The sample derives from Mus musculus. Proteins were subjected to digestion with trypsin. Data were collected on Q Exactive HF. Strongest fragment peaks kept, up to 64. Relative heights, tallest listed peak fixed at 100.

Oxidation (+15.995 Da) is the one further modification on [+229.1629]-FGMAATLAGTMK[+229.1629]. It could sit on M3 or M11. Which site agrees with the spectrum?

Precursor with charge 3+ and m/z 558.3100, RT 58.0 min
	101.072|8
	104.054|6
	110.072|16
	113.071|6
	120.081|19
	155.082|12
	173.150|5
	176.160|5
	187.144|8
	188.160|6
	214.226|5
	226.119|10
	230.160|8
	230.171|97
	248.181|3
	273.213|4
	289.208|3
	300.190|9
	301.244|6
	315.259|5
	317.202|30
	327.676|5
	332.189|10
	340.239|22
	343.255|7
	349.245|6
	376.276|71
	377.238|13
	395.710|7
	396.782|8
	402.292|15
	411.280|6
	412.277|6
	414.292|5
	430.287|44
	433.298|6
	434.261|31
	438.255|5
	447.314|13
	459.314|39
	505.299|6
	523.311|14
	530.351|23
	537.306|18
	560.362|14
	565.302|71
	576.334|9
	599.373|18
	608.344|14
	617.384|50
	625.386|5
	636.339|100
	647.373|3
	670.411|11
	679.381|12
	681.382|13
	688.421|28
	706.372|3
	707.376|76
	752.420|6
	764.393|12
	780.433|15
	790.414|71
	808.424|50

ion(s): b_3+ at 565.302, b_4+ at 636.339 and b_5+ at 707.376 | fits: M11 | does not fit: M3. Site = M11; peptide = [+229.1629]-FGMAATLAGTM[+15.9949]K[+229.1629].

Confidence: very likely
Fragment matches: [(636.339, "b_4+"), (230.171, "cleaved tag"), (707.376, "b_5+"), (565.302, "b_3+"), (790.414, "b_6-H2O+"), (376.276, "y_1+"), (617.384, "y_4-CH4SO+"), (808.424, "b_6+"), (459.314, "y_2-CH4SO+"), (434.261, "b_2+"), (688.421, "y_5-CH4SO+"), (120.081, "imm. F"), (537.306, "a_3+"), (780.433, "a_6+"), (560.362, "y_3-CH4SO+"), (523.311, "y_2+"), (608.344, "a_4+"), (377.238, "b_1+"), (681.382, "y_4+"), (679.381, "a_5+"), (332.189, "y_4-H2O++"), (505.299, "y_2-H2O+"), (752.420, "y_5+"), (104.054, "imm. M"), (349.245, "a_1+")]